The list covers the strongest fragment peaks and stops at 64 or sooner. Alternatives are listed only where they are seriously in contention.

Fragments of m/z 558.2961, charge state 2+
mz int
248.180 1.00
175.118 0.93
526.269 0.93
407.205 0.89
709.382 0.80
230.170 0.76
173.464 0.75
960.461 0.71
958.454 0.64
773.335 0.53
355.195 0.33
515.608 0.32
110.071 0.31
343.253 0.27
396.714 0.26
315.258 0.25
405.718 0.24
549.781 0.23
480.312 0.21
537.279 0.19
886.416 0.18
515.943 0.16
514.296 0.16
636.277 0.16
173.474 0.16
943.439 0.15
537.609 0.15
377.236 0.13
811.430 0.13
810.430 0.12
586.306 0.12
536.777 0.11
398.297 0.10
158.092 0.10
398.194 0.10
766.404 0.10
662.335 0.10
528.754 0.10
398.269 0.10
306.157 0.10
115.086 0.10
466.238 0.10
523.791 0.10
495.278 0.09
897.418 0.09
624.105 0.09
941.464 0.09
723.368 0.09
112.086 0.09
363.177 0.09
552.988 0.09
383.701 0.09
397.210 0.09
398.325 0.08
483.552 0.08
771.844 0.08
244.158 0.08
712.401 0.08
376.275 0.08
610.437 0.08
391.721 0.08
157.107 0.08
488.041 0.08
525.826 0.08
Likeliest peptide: (tmt)-LHNDTMR
Conf.: high
Modified residues: a TMT 6/10/11-plex tag on the N-terminus; Chemical formula: C43[13C]4H79N14[15N]O14S; Calculated mass: 1114.5756 Da; Error: +1.8 ppm; Bonds covered: 5 of 6; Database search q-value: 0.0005; Protein match: Adenylate cyclase (CTHT_0056850, G0SCD7); Organism: Chaetomium thermophilum; Observed mass: 1114.578 Da
Peak labels:
  175.118 y1
  306.157 y2
  407.205 y3
  636.277 y5
  773.335 y6
  343.253 b1
  480.312 b2
  709.382 b4
  355.195 b4^2
  810.430 b5
  405.718 b5^2
  941.464 b6
  157.107 y1-H2O
  158.092 y1-NH3
  396.714 b5-H2O^2
  315.258 a1
  549.781 precursor-NH3^2
  110.071 immonium H
  112.086 immonium R-NH3
  230.170 cleaved tag

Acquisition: The sample was prepared from Thermochaetoides thermophila. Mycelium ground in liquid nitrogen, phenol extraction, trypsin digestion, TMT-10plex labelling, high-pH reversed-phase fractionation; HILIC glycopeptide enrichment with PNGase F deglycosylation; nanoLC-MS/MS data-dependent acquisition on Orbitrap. Enzyme used for proteolysis: trypsin. Instrument and fragmentation method: Q Exactive Plus, HCD.